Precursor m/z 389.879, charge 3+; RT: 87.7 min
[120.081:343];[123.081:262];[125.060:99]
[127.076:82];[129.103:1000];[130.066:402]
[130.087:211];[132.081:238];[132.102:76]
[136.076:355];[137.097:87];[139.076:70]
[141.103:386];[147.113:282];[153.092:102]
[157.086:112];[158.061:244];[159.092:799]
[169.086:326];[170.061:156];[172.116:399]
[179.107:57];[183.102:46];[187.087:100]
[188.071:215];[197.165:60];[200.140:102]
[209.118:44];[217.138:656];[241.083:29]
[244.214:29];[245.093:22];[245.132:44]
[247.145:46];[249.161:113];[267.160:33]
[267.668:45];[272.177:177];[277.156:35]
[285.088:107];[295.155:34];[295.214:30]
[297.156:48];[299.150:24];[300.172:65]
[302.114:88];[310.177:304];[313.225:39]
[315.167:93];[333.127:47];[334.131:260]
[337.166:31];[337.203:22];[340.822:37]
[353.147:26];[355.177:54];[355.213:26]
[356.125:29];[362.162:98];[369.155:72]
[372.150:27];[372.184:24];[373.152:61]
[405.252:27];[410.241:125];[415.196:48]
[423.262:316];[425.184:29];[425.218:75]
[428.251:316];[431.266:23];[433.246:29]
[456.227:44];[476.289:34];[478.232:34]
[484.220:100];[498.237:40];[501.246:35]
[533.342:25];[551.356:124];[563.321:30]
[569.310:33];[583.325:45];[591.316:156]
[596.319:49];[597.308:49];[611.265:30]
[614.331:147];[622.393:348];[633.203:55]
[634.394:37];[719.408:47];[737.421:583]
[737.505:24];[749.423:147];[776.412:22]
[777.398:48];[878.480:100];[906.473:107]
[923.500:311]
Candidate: MLWDAKLYK
ID confidence: firm
Molecular formula: C56H86N12O13S | Calculated monoisotopic mass: 1166.6158 Da | Matched intensity: 47% | Cleavages seen: 7 of 8 | Order taken from the database: M1-L2
Ions assigned: 129.103 (y1-H2O) | 130.087 (y1-NH3) | 136.076 (immonium Y) | 147.113 (y1) | 159.092 (immonium W) | 217.138 (a2) | 245.132 (b2) | 267.668 (y4-NH3²⁺) | 310.177 (y2) | 313.225 (internal-AKL) | 315.167 (internal-DAK) | 373.152 (internal-WDA) | 405.252 (y3-H2O) | 415.196 (internal-LWD) | 423.262 (y3) | 428.251 (internal-DAKL) | 476.289 (internal-AKLY) | 501.246 (internal-WDAK) | 533.342 (y4-H2O) | 551.356 (y4) | 622.393 (y5) | 719.408 (y6-H2O) | 737.421 (y6) | 906.473 (y7-NH3) | 923.500 (y7)

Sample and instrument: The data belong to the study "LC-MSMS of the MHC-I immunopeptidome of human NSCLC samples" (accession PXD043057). The sample analysed here came from Homo sapiens. Conditions of this sample: material: lung tumor tissue; clinical group: non-small cell lung carcinoma; extract: MHC class I immunoprecipitation (W6/32), eluted peptides. The peptides were not produced by a protease digestion step. The instrument was orbitrap.